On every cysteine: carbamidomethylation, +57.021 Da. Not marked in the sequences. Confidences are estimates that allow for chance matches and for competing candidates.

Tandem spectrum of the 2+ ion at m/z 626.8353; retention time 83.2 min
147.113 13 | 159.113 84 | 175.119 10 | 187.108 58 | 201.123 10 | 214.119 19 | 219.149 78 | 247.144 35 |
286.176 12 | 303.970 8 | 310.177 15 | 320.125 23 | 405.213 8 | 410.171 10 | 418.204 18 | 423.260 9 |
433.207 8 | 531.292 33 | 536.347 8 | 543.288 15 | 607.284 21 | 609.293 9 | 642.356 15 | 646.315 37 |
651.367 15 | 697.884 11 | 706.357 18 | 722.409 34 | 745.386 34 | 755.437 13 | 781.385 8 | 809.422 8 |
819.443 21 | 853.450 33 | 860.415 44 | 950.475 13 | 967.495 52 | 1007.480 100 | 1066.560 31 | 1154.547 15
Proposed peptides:
1) SVVNMADLIYK	99%
Mods: none | Intensity explained: 36% | Backbone bonds with an ion: 9 of 10 | Source protein: ADAM metallopeptidase domain 22 (ADAM22, F1MY31) | Position in protein: 270-280 | Observed mass: 1251.656 Da | Order not shown by the fragments: S1-V2
Peaks accounted for:
147.113: y1
310.177: y2
423.260: y3
536.347: y4
651.367: y5
722.409: y6
853.450: y7
967.495: y8
1066.560: y9
187.108: b2
286.176: b3
159.113: a2
Apparently also in the isolation window: VFFDVDIGGER (2+), giving y1 175.119, b2 247.144, y4 418.204, y5 531.292, y6 646.315, y7 745.386, y8 860.415, y9 1007.480, y10 1154.547

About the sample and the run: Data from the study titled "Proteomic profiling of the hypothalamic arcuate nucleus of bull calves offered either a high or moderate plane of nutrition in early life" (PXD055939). Species of origin: Bos taurus. The study asks how a high versus moderate plane of nutrition from 2 to 12 weeks of age affects the proteome of the hypothalamic arcuate nucleus in dairy bull calves, in the context of earlier reproductive development. Arcuate nucleus tissue was collected at 12 weeks of age from calves in both diet groups and analysed by label-free proteomics, alongside miRNA and mRNA sequencing. Sample details: material: hypothalamic arcuate nucleus. Digestion: trypsin. Instrument: Q Exactive HF; fragmentation: HCD.